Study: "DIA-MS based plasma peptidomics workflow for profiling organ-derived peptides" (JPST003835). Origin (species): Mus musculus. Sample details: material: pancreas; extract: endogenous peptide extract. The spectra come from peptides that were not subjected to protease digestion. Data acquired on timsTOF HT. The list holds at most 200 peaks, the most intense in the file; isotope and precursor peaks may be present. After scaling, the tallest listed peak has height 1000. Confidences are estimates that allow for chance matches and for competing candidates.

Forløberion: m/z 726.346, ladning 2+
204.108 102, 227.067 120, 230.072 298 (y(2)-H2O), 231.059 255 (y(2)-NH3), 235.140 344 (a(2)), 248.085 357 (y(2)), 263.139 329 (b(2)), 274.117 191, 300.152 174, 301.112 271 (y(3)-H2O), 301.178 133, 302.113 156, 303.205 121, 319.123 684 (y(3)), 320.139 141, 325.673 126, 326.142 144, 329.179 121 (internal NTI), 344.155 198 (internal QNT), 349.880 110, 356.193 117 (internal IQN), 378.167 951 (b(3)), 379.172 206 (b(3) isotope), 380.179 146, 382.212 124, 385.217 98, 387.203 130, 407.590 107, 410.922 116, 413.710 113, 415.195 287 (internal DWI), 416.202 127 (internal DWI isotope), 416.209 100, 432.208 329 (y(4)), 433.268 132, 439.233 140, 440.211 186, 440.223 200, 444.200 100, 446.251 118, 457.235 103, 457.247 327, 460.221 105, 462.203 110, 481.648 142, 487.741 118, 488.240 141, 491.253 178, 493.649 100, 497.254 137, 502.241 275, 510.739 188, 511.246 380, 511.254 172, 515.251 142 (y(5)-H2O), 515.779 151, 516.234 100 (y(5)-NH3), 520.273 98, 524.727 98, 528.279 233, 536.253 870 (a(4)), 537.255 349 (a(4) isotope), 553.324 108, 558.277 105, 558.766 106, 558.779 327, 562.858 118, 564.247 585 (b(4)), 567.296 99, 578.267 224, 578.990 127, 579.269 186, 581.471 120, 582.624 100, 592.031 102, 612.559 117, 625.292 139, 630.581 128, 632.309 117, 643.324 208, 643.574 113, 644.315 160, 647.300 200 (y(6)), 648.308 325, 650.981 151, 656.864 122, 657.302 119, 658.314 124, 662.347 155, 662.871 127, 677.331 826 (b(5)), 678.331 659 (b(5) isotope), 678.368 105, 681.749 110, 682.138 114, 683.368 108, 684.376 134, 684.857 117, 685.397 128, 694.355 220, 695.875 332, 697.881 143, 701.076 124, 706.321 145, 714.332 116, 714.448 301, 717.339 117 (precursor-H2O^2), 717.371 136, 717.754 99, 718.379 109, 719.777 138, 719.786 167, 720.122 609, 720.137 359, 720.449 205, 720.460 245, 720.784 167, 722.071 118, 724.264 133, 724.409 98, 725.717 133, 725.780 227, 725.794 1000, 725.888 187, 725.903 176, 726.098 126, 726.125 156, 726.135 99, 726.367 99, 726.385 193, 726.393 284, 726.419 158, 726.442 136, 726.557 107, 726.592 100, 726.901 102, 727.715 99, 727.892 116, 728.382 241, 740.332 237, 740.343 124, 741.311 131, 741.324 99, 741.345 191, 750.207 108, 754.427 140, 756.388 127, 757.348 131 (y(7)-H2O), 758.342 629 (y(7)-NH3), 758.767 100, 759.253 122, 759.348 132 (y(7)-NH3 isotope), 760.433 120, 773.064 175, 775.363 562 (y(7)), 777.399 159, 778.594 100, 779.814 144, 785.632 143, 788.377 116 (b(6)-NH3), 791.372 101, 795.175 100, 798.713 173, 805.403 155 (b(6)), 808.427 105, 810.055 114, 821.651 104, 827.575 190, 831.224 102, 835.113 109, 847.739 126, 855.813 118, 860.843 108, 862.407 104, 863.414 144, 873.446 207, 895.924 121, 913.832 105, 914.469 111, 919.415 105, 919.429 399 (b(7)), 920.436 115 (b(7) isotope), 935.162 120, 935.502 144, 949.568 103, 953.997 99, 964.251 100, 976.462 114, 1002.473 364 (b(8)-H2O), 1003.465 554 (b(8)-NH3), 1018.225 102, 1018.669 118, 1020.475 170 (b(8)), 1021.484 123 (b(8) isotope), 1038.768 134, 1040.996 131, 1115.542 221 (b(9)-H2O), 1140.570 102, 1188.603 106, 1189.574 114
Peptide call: YVDWIQNTIADN
Certainty: 99%
Other possibilities: none close
Monoisotopic mass: 1450.6729 Da
Share of listed intensity explained: 33%
Bond coverage: 9 of 11
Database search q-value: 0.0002
Source protein: Anionic trypsin-2 (Prss2, P07146)
Protein positions: 235-246
Order taken from the database: Y1-V2, D11-N12